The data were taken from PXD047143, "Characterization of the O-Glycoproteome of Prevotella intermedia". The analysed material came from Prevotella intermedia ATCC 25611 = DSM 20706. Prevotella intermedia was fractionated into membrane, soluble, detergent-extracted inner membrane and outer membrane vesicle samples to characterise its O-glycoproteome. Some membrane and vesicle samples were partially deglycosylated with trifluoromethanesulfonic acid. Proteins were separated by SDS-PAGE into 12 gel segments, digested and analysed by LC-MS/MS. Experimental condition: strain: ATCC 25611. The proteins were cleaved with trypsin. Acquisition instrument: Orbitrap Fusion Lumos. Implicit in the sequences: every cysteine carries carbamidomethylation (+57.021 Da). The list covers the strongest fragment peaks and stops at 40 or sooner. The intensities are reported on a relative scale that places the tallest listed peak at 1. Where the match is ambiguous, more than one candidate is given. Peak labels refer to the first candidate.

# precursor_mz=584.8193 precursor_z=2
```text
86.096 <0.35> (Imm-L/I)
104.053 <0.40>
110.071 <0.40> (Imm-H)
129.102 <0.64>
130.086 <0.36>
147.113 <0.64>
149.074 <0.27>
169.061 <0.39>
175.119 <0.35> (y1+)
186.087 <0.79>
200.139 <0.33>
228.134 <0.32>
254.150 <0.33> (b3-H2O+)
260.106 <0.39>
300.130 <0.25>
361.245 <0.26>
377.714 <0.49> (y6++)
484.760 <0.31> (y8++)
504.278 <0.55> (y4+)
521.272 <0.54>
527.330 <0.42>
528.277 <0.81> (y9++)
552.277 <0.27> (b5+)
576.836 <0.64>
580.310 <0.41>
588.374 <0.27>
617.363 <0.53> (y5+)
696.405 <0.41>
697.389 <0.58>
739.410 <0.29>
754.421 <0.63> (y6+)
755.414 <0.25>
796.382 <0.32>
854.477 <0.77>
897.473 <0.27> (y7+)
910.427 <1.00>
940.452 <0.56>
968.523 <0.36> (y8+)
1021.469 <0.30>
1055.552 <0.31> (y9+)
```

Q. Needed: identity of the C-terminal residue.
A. Arginine, i.e. R.

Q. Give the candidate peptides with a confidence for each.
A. ISAE(me)HLSIER [0.90]